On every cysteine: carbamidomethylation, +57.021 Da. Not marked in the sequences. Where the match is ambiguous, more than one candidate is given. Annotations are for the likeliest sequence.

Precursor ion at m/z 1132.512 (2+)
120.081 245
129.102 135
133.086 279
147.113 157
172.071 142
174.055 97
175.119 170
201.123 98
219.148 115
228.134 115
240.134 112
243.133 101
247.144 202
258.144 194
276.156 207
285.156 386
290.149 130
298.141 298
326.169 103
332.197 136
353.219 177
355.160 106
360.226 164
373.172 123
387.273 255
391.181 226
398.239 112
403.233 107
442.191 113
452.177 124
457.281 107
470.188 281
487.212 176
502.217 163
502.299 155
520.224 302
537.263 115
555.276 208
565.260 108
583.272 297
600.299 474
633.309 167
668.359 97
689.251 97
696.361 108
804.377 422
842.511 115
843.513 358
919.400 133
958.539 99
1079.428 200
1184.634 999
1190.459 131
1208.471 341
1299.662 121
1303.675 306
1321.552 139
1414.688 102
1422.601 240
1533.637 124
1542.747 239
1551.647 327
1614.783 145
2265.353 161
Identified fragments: 147.113 y(1) | 276.156 y(2) | 391.181 y(3) | 520.224 y(4) | 633.309 y(5) | 804.377 y(7) | 919.400 y(8) | 1079.428 y(9) | 1208.471 y(10) | 1321.552 y(11) | 1422.601 y(12) | 1551.647 y(13) | 373.172 b(4) | 487.212 b(5) | 600.299 b(6) | 129.102 y(1)-H2O | 258.144 y(2)-H2O | 502.217 y(4)-H2O | 1190.459 y(10)-H2O | 1533.637 y(13)-H2O | 298.141 b(3)-H2O | 355.160 b(4)-H2O | 470.188 b(5)-NH3 | 583.272 b(6)-NH3 | 696.361 b(7)-NH3 | 172.071 int GN | 201.123 int SL | 228.134 int NL | 243.133 int IE | 285.156 int LGN | 398.239 int LGNL
Rank 1: DSLGNLIETIECN(+0.98)GNIEDEK, probability 0.98
Chemical formula: C92H150N24O40S
Calculated monoisotopic mass: 2263.0162 Da
Matched intensity: 51%
Cleavages seen: 15 of 19

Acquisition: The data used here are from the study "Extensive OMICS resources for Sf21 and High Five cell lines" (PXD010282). The study's record names Spodoptera frugiperda and Trichoplusia ni. Recorded for this sample: strain: Sf21; material: cells; extract: tryptic peptides, high pH reversed-phase prefractionated; method: MaxQuant Andromeda peak list, HCD FTMS. For digestion, trypsin was used. Multiply charged fragments may be listed at their singly charged m/z, since the data were charge-deconvoluted.